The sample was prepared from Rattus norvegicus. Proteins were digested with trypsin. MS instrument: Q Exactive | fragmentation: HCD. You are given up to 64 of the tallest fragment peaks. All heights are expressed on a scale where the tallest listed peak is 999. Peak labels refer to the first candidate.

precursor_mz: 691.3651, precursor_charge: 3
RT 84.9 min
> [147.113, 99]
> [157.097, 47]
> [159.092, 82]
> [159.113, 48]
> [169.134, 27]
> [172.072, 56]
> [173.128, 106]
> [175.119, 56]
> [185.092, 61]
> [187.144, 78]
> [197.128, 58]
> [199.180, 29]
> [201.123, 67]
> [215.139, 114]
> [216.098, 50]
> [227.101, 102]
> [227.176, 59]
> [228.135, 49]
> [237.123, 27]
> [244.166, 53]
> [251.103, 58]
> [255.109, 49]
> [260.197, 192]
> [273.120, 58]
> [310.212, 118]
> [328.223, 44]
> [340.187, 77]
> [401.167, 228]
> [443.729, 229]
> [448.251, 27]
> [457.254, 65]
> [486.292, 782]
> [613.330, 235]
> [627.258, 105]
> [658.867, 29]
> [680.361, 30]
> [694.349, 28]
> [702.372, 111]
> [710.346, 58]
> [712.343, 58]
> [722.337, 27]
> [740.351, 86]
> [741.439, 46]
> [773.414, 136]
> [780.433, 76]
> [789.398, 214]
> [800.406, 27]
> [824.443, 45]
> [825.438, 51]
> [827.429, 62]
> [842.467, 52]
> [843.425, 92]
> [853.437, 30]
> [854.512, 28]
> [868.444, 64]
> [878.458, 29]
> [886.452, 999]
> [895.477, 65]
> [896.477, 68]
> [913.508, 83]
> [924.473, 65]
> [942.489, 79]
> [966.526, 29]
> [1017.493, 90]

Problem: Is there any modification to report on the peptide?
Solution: Nope.

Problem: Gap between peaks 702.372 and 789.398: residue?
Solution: Peak-to-peak difference 87.026; matches serine (S), residue mass 87.032.

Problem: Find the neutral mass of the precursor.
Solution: 2071.073 Da, from (m/z − 1.00728) × 3.

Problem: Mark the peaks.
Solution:
- y1, 147.113
- y2, 260.197
- y4, 486.292
- y6, 702.372
- y7, 789.398
- y8, 886.452
- y8^2, 443.729
- y9, 1017.493
- b2, 215.139
- b3, 328.223
- b8, 842.467
- y8-H2O, 868.444
- b2-H2O, 197.128
- b3-H2O, 310.212
- b8-H2O, 824.443
- b8-NH3, 825.438
- b9-NH3, 896.477
- b10-H2O, 966.526
- a2, 187.144
- int. PS-CO, 157.097
- int. NG, 172.072
- int. PS, 185.092
- int. IL-CO, 199.180
- int. TN, 216.098
- int. PE, 227.101
- int. IL, 227.176
- int. TNG-H2O, 255.109
- int. TNG, 273.120
- int. PEL, 340.187
- int. PSTD, 401.167
- int. PSTDPE, 627.258

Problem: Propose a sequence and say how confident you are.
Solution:
#1 LTILTNGEAAAMPSTDPELK, 0.90

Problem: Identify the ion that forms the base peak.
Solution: The ion at m/z 886.452 is y8, corresponding to the last 8 residues (PSTDPELK), charge 1+.

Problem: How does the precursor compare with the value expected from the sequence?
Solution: The m/z should be 691.3575 in theory, so the error is +11.0 ppm.